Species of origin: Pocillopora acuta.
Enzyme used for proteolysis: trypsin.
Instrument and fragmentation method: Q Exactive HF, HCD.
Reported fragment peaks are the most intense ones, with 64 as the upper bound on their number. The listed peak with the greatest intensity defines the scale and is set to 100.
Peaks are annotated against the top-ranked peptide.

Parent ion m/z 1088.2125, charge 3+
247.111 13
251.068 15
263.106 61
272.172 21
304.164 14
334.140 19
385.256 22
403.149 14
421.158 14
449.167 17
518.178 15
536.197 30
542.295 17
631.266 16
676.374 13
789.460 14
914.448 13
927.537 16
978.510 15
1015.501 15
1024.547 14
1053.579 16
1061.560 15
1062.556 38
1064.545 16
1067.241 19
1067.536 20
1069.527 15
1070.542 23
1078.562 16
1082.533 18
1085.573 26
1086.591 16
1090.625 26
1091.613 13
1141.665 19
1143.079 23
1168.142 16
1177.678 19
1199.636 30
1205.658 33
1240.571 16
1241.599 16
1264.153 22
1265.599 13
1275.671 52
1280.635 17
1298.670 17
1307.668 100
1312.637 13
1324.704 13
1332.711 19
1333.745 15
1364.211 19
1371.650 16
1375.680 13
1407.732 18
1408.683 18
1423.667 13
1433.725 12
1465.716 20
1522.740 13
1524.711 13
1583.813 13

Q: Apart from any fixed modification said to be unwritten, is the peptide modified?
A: Yes, the peptide is modified: oxidation on M24.

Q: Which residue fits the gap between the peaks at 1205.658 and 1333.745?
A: The gap equals 128.087 and corresponds to lysine (K), which has a residue mass of 128.095.

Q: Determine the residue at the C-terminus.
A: R = arginine.

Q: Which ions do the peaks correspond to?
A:
ion	m/z
b3	334.140
b4	449.167
b5-H2O	518.178
b5	536.197
b6-H2O	631.266
y5	676.374
y6	789.460
y15++	914.448
y16++	978.510
y26+++	1015.501
y18-CH4SO++	1053.579
p-NH3+++	1082.533
y18++	1085.573
y9	1090.625
y19++	1143.079
y20++	1199.636
y10	1205.658
y21++	1264.153
y22-CH4SO++	1275.671
y22-H2O++	1298.670
y22++	1307.668
y11	1333.745
y23++	1364.211
y24++	1407.732
y26++	1522.740

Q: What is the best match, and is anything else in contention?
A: AFDDSISELDTLKEDSYKDSTLIM(ox)QLLR (90%)